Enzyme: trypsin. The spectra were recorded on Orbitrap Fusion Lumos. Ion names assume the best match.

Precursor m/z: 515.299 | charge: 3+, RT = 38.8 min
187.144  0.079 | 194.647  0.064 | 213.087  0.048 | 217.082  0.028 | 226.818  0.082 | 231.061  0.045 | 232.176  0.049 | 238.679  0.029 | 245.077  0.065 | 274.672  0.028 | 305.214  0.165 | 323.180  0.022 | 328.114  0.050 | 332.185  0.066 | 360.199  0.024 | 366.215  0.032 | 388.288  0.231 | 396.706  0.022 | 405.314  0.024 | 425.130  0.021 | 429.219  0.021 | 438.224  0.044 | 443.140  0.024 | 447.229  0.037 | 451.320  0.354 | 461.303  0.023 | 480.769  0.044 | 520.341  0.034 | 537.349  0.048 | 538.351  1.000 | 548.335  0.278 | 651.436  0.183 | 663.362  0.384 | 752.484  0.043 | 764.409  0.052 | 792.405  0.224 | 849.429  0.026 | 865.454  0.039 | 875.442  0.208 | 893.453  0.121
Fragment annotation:
451.320,y1 +K[+304.2071]
538.351,y2 +S
651.436,y3 +L
752.484,y4 +T
548.335,b2 +K[+304.2071]D
274.672,b2²⁺
663.362,b3 +D
332.185,b3²⁺
792.405,b4 +E
396.706,b4²⁺
893.453,b5 +T
447.229,b5²⁺
323.180,b3-H2O²⁺
875.442,b5-H2O
438.224,b5-H2O²⁺
405.314,a1
520.341,a2
764.409,a4
865.454,a5
217.082,int DE-CO
231.061,int DD
245.077,int DE
305.214,whole tag
Possible sequences:
* K[+304.2071]DDETLSK[+304.2071], probability 90%
Elemental formula: C54[13C]14H116N12[15N]4O23
Share of listed intensity explained: 79%
Bond coverage: 6 of 7
Order taken from the database: K1-D2